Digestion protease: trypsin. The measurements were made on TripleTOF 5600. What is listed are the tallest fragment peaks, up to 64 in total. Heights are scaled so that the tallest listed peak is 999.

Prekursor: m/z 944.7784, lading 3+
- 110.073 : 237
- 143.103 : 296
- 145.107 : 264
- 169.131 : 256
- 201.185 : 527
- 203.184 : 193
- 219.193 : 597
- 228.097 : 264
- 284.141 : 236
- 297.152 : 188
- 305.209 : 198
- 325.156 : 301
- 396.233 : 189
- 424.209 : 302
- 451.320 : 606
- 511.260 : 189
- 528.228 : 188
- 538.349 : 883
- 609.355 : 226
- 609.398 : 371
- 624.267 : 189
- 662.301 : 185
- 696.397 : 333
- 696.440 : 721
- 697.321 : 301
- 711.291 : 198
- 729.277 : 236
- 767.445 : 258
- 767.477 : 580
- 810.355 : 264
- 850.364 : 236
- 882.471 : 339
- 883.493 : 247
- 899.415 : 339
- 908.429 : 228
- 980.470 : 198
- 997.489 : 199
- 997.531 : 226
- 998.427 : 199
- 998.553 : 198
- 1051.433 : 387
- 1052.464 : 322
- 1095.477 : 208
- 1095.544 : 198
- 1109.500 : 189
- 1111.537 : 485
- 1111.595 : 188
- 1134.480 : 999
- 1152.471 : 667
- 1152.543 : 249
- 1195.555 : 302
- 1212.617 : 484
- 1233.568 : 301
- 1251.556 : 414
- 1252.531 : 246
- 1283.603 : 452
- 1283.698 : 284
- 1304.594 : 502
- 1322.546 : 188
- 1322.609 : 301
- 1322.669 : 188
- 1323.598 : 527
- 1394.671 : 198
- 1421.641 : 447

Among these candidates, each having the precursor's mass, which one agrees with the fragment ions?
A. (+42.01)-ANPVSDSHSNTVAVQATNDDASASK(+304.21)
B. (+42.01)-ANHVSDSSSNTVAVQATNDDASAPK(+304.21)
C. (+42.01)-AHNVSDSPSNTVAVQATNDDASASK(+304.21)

Best fit: A

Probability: 0.99
Peak annotations: 110.073 [immonium H]; 228.097 [b2]; 297.152 [a3]; 305.209 [tag ion]; 325.156 [b3]; 451.320 [y1]; 511.260 [b5]; 538.349 [y2]; 609.398 [y3]; 767.445 [y5]; 850.364 [b8]; 882.471 [y6]; 980.470 [y7-NH3]; 1051.433 [b10]; 1095.544 [y19-NH3 2+]; 1111.537 [y8]; 1134.480 [b11-H2O]; 1152.471 [b11]; 1152.543 [y20-H2O 2+]; 1195.555 [y9-NH3]; 1212.617 [y9]; 1233.568 [b12-H2O]; 1251.556 [b12]; 1304.594 [b13-H2O]; 1322.609 [b13]; 1394.671 [y11-NH3]; 1421.641 [b14]